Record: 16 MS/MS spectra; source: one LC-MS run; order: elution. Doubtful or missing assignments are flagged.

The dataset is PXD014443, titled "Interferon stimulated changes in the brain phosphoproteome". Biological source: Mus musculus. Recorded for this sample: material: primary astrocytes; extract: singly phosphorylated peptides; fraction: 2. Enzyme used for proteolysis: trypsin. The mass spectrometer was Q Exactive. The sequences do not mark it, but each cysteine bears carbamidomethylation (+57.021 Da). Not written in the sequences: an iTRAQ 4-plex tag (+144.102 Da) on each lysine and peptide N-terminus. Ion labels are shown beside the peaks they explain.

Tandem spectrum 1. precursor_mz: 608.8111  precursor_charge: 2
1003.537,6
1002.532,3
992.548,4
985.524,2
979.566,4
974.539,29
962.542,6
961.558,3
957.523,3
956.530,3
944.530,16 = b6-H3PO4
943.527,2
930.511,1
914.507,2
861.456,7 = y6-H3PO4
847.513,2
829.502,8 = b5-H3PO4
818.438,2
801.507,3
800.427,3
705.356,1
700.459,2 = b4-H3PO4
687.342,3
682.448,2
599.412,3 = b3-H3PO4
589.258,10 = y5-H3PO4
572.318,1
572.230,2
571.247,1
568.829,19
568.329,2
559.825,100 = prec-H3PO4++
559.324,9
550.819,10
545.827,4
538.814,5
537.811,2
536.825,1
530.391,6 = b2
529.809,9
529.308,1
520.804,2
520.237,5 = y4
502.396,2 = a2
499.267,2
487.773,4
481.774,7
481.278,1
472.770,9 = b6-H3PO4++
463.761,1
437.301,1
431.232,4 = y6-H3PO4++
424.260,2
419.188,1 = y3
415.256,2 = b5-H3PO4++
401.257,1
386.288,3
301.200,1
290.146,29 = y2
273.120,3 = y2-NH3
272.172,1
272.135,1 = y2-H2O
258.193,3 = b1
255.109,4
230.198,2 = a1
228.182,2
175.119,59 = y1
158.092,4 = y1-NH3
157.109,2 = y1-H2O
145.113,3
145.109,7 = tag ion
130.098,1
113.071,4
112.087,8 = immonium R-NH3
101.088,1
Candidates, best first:
1. LKS[Phospho]TEDR (0.98)
Bond coverage: 6 of 6
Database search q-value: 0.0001

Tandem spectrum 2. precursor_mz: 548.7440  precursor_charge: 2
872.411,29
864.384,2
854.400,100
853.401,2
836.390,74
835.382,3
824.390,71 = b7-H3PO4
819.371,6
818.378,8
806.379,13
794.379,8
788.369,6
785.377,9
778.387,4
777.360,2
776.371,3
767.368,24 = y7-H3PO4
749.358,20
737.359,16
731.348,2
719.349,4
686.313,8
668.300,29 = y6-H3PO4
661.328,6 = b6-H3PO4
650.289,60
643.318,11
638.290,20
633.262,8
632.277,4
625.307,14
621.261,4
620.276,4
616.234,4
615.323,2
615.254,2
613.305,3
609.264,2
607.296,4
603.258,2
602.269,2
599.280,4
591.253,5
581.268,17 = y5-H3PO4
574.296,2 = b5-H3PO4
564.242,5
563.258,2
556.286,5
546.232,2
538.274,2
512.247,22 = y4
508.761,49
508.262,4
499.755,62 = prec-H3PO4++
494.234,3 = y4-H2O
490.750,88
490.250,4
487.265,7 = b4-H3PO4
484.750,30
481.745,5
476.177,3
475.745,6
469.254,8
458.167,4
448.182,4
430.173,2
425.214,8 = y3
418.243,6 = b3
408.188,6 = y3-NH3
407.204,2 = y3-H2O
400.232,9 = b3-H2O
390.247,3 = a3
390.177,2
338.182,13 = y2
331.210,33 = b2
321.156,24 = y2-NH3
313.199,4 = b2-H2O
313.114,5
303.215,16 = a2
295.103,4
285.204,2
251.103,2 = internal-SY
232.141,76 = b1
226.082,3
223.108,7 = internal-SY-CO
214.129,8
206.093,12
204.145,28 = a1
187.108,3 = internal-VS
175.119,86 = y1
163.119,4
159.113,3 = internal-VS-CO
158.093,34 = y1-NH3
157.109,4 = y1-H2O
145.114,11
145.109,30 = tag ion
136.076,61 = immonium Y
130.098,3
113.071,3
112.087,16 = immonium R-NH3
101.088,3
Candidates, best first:
1. SVSS[Phospho]SSYR (0.90)
Bond coverage: 7 of 7

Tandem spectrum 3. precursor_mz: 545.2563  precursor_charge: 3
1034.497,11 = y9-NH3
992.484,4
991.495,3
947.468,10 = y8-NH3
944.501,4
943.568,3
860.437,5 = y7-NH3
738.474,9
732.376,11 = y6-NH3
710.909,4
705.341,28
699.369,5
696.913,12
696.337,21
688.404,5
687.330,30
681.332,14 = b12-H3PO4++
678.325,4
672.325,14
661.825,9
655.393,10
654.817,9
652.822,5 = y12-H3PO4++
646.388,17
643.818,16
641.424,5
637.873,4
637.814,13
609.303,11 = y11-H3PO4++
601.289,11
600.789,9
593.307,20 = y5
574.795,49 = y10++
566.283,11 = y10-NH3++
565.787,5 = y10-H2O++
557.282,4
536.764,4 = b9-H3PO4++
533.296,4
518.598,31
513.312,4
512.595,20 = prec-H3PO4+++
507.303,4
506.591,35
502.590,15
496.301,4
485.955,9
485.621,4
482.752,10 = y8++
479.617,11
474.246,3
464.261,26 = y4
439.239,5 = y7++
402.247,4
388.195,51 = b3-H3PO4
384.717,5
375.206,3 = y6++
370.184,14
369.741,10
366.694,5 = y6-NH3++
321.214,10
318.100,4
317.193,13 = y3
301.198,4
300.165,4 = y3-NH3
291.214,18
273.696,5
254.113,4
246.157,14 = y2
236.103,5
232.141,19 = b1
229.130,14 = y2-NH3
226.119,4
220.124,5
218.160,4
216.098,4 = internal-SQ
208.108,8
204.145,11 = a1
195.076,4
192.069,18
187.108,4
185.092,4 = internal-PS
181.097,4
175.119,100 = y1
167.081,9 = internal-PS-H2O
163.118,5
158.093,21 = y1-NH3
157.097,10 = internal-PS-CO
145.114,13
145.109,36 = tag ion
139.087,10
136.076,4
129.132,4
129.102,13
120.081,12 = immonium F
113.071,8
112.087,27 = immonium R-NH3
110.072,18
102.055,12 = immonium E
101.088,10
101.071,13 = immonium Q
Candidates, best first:
1. SSS[Phospho]PSSQREFAAR (0.95)
Bond coverage: 10 of 12

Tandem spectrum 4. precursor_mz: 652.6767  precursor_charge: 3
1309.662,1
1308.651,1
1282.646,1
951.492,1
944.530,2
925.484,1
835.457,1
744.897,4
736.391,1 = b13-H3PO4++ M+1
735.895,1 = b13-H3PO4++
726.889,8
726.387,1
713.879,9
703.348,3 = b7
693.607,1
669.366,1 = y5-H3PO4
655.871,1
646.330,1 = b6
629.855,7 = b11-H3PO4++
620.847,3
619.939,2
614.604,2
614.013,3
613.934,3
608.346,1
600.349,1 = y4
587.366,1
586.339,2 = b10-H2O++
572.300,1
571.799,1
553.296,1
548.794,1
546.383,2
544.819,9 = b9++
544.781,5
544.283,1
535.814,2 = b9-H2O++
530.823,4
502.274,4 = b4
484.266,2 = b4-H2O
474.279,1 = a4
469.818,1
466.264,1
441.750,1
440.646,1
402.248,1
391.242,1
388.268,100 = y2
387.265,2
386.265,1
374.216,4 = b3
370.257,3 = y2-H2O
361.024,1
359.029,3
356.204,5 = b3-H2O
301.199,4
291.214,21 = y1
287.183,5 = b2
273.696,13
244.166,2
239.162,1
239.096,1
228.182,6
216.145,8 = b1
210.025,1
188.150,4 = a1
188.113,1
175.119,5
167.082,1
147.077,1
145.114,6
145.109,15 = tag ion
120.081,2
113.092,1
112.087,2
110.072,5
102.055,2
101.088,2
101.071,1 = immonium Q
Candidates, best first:
1. AASQGSGLKTS[Phospho]PDPK (0.75)
2. AASQGSGLKT[Phospho]SPDPK (0.20)
The fragments leave the site open.

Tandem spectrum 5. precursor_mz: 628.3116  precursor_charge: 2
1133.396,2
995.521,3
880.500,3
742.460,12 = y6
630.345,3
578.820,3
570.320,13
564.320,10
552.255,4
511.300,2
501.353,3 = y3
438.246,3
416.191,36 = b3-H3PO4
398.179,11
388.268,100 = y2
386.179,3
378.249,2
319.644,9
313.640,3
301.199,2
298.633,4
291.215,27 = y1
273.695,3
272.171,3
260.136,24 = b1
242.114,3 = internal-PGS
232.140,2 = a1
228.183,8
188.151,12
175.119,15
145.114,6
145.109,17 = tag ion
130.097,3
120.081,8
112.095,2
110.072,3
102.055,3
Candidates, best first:
1. DSS[Phospho]PGSLPK (0.90)
2. DS[Phospho]SPGSLPK (0.10)
The fragments leave the site open.
Bond coverage: 5 of 8

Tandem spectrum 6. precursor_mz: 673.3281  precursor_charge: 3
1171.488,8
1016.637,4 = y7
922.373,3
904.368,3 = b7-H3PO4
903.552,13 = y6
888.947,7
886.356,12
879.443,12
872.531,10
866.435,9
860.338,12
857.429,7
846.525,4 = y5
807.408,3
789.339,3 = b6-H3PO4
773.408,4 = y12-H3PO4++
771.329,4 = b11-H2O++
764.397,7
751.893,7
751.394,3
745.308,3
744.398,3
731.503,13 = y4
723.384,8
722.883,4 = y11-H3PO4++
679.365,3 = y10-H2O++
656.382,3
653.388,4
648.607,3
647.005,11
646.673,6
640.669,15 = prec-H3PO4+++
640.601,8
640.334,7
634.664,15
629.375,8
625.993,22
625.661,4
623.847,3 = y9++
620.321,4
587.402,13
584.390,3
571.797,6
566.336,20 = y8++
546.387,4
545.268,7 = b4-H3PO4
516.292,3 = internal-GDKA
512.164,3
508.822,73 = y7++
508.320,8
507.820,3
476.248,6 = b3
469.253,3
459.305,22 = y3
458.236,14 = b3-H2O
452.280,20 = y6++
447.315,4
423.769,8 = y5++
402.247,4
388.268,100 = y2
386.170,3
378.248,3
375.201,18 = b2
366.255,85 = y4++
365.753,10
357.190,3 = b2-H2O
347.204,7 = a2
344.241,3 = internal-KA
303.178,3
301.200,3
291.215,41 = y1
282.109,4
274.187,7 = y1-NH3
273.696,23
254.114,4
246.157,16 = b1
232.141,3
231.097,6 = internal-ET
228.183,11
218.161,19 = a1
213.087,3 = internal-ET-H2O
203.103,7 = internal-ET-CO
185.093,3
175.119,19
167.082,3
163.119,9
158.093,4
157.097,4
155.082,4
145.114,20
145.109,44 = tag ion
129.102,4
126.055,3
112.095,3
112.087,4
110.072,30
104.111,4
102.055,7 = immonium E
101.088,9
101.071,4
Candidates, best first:
1. TETS[Phospho]EDDLGDKAPK (0.98)
Bond coverage: 12 of 13
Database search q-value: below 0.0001

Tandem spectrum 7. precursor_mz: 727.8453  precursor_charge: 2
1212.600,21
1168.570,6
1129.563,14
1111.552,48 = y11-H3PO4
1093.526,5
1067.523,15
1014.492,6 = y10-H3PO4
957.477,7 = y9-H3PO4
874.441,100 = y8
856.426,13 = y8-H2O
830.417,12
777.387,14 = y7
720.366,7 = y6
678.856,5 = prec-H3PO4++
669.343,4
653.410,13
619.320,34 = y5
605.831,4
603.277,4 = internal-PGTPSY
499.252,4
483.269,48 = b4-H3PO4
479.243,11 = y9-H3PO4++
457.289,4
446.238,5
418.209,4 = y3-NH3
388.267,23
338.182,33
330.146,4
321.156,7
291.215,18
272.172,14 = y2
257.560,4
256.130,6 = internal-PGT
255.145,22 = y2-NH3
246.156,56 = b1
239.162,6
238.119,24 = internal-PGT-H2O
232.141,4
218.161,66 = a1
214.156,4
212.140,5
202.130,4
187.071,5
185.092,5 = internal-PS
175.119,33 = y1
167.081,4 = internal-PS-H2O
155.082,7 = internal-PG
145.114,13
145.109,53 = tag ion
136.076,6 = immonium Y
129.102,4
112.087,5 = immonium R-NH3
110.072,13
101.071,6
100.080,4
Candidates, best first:
1. TPGT[Phospho]PGTPSYPR (0.99)
Bond coverage: 7 of 11
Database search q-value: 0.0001

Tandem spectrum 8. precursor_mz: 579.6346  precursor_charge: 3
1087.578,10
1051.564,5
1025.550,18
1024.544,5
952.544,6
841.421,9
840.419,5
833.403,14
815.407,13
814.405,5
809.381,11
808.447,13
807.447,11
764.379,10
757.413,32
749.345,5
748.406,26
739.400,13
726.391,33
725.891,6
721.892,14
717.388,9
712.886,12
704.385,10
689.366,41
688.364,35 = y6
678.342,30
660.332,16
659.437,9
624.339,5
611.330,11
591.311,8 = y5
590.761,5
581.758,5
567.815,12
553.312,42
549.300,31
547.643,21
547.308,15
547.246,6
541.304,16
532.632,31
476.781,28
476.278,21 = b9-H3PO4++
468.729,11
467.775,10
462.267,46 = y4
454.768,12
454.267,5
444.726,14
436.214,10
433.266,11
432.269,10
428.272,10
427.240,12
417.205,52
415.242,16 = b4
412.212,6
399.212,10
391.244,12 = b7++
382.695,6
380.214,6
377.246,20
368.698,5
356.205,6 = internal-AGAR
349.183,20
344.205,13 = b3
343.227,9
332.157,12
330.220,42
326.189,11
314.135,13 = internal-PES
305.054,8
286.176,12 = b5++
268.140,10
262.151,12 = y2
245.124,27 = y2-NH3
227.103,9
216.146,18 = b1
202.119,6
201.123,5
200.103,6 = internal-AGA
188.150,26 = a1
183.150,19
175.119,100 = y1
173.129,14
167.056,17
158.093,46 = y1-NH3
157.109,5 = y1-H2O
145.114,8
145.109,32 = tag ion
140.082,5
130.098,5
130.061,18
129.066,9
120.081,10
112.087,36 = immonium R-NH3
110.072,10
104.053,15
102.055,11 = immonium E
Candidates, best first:
1. AAGARPLTS[Phospho]PESLSR (0.90)
2. AAGARPLT[Phospho]SPESLSR (0.10)
The fragments leave the site open.
Bond coverage: 10 of 14
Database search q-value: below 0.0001

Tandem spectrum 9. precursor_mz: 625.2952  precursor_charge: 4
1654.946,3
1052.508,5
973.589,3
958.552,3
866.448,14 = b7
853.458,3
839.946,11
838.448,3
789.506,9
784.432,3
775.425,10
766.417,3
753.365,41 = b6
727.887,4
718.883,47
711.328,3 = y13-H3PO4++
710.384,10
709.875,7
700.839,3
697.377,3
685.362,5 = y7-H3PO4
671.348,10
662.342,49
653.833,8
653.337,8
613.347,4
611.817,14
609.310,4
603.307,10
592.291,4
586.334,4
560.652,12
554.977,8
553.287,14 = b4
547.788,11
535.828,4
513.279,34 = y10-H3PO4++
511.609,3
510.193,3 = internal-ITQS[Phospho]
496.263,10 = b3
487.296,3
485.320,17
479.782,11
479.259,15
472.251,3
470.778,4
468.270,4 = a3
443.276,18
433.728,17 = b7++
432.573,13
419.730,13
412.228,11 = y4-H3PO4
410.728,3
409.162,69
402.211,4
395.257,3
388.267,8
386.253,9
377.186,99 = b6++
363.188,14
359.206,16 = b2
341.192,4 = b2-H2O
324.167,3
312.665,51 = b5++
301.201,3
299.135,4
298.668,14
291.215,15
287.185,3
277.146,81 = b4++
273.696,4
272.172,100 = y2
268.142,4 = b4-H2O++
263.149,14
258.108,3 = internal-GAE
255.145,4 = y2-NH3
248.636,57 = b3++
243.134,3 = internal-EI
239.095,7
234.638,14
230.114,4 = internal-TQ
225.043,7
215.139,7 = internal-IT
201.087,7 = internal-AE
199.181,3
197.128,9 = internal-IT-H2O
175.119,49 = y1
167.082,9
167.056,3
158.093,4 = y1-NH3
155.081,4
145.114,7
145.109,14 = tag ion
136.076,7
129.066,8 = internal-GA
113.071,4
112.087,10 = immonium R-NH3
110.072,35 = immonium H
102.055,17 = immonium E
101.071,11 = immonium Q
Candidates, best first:
1. VDHGAEIITQS[Phospho]PSRSSVAS[Phospho]PR (0.75)
2. VDHGAEIIT[Phospho]QSPSRSSVAS[Phospho]PR (0.20)
The fragments leave the site open.

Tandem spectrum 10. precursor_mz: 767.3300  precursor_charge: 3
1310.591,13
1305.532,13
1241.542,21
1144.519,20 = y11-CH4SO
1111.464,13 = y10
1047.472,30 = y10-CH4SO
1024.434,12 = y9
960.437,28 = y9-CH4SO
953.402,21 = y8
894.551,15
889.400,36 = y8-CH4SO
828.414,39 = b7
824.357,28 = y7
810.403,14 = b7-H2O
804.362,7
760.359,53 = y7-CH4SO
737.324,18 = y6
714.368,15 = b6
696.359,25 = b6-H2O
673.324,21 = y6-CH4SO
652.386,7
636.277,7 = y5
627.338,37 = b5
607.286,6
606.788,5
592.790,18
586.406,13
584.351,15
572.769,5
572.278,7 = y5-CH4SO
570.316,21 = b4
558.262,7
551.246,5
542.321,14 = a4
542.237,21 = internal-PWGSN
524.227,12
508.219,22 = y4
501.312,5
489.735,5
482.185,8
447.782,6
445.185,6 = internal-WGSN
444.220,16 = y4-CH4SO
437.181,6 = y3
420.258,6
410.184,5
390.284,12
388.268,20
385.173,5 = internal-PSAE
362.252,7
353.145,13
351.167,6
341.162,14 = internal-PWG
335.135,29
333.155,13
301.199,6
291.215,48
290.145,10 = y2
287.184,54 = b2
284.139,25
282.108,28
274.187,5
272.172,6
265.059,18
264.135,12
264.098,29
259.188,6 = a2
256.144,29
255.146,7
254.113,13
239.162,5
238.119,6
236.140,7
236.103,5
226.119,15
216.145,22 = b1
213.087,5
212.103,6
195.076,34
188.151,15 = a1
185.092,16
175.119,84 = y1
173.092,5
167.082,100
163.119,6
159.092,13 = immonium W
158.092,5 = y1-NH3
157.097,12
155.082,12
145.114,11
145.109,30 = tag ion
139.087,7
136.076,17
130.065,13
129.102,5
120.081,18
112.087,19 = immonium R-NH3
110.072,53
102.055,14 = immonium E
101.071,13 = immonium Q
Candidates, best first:
1. AAPWGSNPS[Phospho]PSAESTQAM[Oxidation]DR (0.95)
Bond coverage: 16 of 19
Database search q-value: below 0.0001

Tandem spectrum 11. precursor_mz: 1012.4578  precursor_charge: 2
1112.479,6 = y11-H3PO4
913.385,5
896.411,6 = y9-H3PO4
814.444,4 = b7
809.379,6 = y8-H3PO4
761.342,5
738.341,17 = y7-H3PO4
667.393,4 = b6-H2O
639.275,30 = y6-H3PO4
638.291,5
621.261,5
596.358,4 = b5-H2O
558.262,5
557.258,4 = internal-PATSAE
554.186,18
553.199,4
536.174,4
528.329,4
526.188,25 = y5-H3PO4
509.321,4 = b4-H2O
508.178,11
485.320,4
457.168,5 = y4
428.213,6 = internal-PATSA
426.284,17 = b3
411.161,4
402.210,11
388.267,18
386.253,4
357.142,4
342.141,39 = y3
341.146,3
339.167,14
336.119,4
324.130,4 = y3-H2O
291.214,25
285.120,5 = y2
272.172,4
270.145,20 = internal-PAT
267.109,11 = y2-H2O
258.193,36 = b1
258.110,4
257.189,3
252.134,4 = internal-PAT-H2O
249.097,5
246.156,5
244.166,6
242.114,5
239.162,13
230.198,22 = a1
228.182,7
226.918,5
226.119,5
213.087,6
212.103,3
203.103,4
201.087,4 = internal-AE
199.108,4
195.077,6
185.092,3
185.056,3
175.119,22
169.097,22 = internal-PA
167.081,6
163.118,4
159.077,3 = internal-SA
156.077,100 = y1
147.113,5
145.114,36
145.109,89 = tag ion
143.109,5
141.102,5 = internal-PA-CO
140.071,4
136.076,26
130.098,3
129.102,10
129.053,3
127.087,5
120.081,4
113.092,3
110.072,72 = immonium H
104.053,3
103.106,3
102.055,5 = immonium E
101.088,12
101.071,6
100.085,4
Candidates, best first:
1. LPATSAESESAVIS[Phospho]DGEH (0.99)
Bond coverage: 7 of 17

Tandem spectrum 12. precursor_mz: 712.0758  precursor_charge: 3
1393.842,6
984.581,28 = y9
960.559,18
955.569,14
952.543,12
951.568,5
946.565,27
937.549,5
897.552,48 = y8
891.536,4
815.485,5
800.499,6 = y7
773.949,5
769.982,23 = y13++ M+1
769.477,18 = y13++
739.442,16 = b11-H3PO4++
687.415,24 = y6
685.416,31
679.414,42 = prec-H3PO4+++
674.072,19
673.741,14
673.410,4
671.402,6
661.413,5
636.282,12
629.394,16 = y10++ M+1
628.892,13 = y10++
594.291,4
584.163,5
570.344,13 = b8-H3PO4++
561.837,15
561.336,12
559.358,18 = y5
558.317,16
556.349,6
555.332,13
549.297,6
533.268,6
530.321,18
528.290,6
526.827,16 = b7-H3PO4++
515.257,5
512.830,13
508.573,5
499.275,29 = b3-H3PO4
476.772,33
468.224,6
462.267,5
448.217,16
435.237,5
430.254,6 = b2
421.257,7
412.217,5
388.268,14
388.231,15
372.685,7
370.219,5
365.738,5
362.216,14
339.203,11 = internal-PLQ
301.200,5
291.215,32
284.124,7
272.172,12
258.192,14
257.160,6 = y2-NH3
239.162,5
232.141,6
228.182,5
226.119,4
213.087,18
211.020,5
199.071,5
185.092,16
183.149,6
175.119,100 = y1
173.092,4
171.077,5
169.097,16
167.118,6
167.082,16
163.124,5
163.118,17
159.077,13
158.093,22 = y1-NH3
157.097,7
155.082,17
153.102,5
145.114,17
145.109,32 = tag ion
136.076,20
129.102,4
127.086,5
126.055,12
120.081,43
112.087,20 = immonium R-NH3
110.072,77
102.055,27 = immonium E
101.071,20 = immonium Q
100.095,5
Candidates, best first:
1. ERS[Phospho]PALKSPLQSVVVR (0.90)
Bond coverage: 9 of 15
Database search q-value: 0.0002

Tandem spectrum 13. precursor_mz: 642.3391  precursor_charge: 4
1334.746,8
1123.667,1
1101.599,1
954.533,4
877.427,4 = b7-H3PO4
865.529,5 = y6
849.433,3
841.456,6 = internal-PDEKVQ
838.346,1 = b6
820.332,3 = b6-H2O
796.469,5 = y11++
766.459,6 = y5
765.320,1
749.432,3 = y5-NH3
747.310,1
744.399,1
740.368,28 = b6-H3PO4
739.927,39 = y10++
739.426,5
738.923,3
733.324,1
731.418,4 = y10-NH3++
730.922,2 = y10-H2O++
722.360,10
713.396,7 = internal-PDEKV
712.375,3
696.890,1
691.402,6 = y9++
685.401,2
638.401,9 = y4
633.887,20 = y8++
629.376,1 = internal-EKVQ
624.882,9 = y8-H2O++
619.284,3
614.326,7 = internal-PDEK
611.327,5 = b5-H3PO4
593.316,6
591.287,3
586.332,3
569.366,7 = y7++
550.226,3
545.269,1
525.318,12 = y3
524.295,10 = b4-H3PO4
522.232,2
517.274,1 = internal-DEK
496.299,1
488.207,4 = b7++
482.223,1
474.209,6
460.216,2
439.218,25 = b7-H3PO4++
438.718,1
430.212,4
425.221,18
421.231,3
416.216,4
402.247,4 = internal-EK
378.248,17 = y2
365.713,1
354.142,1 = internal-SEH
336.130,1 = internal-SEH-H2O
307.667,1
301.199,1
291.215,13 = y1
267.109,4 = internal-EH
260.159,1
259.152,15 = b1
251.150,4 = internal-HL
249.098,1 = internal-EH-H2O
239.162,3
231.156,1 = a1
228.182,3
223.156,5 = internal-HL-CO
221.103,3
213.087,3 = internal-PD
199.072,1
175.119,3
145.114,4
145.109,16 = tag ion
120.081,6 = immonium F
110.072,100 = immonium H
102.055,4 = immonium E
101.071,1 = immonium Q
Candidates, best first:
1. NPS[Phospho]VSEHLPDEKVQLFSK (0.95)
Bond coverage: 13 of 17
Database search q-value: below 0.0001

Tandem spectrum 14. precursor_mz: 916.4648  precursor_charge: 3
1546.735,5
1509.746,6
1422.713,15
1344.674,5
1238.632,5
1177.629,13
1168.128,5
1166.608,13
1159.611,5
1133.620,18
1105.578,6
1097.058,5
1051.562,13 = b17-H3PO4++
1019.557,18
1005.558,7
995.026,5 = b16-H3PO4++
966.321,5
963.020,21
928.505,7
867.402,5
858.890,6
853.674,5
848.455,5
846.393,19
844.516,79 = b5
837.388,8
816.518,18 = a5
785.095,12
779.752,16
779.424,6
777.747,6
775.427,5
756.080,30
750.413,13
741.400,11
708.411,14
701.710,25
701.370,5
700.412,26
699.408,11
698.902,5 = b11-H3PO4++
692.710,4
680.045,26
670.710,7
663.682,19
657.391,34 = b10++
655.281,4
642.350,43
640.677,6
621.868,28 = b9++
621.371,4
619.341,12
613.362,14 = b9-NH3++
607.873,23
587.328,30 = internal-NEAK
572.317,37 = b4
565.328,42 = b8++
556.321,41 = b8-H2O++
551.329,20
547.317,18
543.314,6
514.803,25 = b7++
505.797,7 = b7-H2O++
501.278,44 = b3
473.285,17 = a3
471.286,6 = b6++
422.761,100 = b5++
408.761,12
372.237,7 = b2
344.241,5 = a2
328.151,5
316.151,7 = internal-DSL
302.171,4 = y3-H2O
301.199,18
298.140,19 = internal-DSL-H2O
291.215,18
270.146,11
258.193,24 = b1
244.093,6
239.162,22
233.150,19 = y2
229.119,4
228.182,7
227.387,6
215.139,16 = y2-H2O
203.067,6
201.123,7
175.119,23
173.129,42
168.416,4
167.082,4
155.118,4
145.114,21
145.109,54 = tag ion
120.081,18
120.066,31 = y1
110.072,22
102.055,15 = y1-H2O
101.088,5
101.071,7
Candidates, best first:
1. LNEAKPSTIAT[Phospho]SM[Oxidation]RDSLIDSLT (0.60)
2. LNEAKPSTIATSM[Oxidation]RDS[Phospho]LIDSLT (0.20)
3. LNEAKPSTIATS[Phospho]M[Oxidation]RDSLIDSLT (0.15)
The fragments leave the site open.

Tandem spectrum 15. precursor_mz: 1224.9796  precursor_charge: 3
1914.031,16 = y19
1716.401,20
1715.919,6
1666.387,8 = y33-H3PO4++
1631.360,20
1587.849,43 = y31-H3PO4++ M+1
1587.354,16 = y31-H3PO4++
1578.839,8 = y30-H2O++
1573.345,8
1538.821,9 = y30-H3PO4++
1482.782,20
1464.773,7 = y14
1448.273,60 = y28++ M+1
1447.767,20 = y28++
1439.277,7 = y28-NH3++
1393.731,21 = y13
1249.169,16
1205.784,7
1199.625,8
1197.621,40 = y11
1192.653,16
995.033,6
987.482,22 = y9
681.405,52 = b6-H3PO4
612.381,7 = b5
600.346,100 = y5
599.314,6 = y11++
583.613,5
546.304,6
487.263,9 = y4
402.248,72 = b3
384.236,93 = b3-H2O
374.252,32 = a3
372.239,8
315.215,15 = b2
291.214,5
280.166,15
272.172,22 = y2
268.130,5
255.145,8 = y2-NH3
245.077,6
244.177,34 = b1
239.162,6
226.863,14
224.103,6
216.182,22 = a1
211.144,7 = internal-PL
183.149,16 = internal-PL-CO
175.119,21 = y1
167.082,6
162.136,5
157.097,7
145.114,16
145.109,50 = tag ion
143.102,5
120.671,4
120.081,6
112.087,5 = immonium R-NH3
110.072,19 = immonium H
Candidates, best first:
1. VASPLS[Phospho]PTSLTHTSRPPAALAPVPLSQGDLSQPR (0.90)
Bond coverage: 14 of 33
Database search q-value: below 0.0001

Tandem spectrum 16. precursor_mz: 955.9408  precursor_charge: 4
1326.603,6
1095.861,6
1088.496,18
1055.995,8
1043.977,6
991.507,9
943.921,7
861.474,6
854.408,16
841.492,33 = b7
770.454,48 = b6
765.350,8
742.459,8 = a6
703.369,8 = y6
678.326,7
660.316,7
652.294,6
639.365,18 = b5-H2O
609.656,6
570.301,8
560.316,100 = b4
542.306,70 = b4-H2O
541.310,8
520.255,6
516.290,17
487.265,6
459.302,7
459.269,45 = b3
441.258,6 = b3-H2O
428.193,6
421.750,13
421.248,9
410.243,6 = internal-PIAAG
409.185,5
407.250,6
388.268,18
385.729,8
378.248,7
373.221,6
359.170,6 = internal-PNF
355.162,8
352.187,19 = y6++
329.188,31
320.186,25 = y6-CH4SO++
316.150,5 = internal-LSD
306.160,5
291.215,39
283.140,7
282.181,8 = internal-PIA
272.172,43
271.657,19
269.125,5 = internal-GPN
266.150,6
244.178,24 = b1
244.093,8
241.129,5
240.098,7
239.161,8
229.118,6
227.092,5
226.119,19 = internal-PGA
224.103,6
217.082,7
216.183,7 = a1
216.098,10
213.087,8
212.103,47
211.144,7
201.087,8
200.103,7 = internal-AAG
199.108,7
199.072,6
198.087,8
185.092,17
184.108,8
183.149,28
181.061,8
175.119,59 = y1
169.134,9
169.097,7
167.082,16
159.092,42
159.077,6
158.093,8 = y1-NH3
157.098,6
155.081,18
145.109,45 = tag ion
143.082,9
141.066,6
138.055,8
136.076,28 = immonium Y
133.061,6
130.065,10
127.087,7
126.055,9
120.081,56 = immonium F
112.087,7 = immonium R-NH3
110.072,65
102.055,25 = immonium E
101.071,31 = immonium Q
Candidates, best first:
1. VSQTPIAAGT[Phospho]GPNFSLSDLESSSYYSM[Oxidation]SPGAM[Oxidation]RR (0.10)
2. VSQTPIAAGTGPNFSLSDLESSSYY[Phospho]SM[Oxidation]SPGAM[Oxidation]RR (0.10)
3. VSQTPIAAGTGPNFSLSDLESSSY[Phospho]YSM[Oxidation]SPGAM[Oxidation]RR (0.10)
4. VSQTPIAAGTGPNFS[Phospho]LSDLESSSYYSM[Oxidation]SPGAM[Oxidation]RR (0.05)
The fragments leave the site open.